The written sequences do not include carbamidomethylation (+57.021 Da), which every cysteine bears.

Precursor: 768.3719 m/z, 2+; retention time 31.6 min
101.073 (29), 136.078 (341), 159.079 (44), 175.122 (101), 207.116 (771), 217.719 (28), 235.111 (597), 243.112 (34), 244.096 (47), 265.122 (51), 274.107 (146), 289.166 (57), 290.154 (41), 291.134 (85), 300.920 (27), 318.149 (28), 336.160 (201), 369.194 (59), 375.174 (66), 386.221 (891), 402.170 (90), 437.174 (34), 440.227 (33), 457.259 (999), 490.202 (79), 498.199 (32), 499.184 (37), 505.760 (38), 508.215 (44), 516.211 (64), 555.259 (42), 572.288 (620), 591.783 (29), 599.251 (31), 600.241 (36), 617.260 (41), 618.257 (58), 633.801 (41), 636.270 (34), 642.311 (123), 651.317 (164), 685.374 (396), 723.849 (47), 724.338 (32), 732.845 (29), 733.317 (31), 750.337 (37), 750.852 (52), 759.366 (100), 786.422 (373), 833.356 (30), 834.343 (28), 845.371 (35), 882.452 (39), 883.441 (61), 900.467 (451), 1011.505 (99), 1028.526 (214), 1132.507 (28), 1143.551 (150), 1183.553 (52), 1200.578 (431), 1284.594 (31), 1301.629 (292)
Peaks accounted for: immonium Q (101.073), immonium Y (136.078), internal TG (159.079), y1 (175.122), a2 (207.116), b2 (235.111), internal QN (243.112), internal DQ (244.096), internal YT (265.122), internal TGD (274.107), y2 (289.166), b3-H2O (318.149), b3 (336.160), y3-NH3 (369.194), b4-H2O (375.174), y3 (386.221), internal TGDQ (402.170), internal YTGD (437.174), y4 (457.259), b5-H2O (490.202), y9-H2O^2 (505.760), b5 (508.215), y5-NH3 (555.259), y5 (572.288), y11-H2O^2 (591.783), b6-H2O (618.257), b6 (636.270), y12-H2O^2 (642.311), y12^2 (651.317), y6 (685.374), y13-H2O^2 (723.849), y13-NH3^2 (724.338), y13^2 (732.845), precursor-H2O^2 (759.366), y7 (786.422), b8-H2O (833.356), b8-NH3 (834.343), y8-H2O (882.452), y8-NH3 (883.441), y8 (900.467), y9-NH3 (1011.505), y9 (1028.526), b11-H2O (1132.507), y10 (1143.551), y11-NH3 (1183.553), y11 (1200.578), y12-NH3 (1284.594), y12 (1301.629)
Interpretation: AYTGDQNTLDAPNR
Confidence in the match: 0.99
Next best: nothing close
Elemental formula: C63H98N20O25 | Precursor mass error: +18.3 ppm | Backbone bonds with an ion: 13 of 13 | Measured neutral mass: 1534.729 Da | Termini: one end was not made by the enzyme | Stretches of unproven order: none

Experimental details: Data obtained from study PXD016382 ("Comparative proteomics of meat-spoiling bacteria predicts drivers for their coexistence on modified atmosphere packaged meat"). Digested with trypsin. Instrument: Q Exactive HF-X, HCD.